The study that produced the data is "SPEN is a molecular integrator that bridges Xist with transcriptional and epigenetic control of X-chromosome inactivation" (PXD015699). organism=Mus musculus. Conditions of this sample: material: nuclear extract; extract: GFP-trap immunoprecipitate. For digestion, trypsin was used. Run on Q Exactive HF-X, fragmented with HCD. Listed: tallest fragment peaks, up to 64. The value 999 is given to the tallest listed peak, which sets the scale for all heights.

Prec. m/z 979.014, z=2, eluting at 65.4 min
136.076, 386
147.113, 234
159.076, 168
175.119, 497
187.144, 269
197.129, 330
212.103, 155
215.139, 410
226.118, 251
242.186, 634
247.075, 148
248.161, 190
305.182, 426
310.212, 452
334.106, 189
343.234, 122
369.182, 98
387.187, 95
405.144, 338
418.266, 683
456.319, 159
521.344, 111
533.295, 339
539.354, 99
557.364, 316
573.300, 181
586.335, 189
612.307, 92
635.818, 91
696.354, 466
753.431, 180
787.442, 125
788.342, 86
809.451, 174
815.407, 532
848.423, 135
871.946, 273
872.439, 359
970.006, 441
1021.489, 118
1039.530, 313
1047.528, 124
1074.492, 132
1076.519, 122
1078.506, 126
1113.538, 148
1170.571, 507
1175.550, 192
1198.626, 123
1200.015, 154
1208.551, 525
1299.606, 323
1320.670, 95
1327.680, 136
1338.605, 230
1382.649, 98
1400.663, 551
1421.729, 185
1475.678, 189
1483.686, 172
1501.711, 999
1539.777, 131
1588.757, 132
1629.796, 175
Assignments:
ion	m/z
y1	147.11
y2	248.16
y3	305.18
y4	418.27
y5	533.30
y6	696.35
y7	809.45
y9	1039.53
y10	1170.57
y11	1299.61
y12	1400.66
y13	1501.71
y14	1629.80
y14(2+)	815.41
y15(2+)	871.95
b2	215.14
b4	456.32
b5	557.36
b9	1047.53
b13	1539.78
y12-H2O	1382.65
y13-H2O	1483.69
b2-H2O	197.13
b3-H2O	310.21
b5-H2O	539.35
a2	187.14
parent-H2O(2+)	970.01
internal LK	242.19
internal TLK	343.23
internal DLGT	387.19
imm. Y	136.08
Likeliest peptide: LTLKTTEMETIYDLGTK
ID confidence: almost certain, 99%
PTMs: none
Elemental formula: C86H145N19O30S
Calculated monoisotopic mass: 1956.0125 Da
Matched intensity: 63%
Bond coverage: 15 of 16
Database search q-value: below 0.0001
Protein: RuvB-like 2 (Ruvbl2, Q9WTM5)
Residues: 161-177
Probable co-eluting peptide: ASMDLPDDEGNTVLHYTAMGNQPEATR (3+), giving b2 159.08, y1 175.12, b4 405.14, y5 573.30, y11 1175.55, y12 1338.61, y13 1475.68, y14 1588.76